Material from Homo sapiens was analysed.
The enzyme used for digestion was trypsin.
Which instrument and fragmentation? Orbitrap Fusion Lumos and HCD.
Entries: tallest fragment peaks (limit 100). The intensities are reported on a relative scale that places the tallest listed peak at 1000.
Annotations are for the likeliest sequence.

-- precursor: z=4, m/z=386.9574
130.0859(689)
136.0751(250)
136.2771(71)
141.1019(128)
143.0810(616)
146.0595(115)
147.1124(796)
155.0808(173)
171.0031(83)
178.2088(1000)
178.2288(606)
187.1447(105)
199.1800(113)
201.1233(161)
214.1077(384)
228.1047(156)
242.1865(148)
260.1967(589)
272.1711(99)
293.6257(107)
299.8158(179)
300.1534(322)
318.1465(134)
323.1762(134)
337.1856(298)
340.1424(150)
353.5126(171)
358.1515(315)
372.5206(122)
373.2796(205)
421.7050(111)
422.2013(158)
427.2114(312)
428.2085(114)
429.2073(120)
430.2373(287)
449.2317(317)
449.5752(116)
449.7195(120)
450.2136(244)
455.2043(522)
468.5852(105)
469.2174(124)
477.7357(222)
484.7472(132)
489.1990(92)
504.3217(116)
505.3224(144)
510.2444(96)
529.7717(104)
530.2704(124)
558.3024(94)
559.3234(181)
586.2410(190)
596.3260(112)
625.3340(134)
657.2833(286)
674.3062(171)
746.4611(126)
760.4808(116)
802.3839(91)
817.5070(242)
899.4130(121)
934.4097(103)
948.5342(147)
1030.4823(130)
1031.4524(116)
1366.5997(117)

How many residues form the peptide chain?
Residue count: 13.

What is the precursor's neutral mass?
1543.800 Da; that is (m/z − 1.00728) times 4.

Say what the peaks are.
130.0859 (y1-NH3), 136.0751 (imm(Y)), 143.0810 (b2), 147.1124 (y1), 187.1447 (y3++), 242.1865 (y2-H2O), 260.1967 (y2), 318.1465 (int. PGY), 340.1424 (int. HMA), 358.1515 (int. GYH), 373.2796 (y3), 429.2073 (b11+++), 455.2043 (int. PGYH), 504.3217 (y4), 558.3024 (int. AK(gg)MI), 586.2410 (int. PGYHM), 657.2833 (int. PGYHMA), 746.4611 (y5), 817.5070 (y6), 948.5342 (y7)

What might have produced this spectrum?
AAPGYHMAK(gg)MIIK - 99%

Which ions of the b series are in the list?
b2 and b11.

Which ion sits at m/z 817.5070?
The peak at m/z 817.5070 comes from y6, that is, the last 6 residues (AKMIIK), charge 1+.

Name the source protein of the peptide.
Glycogen phosphorylase, liver form (PYGL, P06737), residues 610 to 622; the same sequence is also encoded elsewhere (other genes: 1).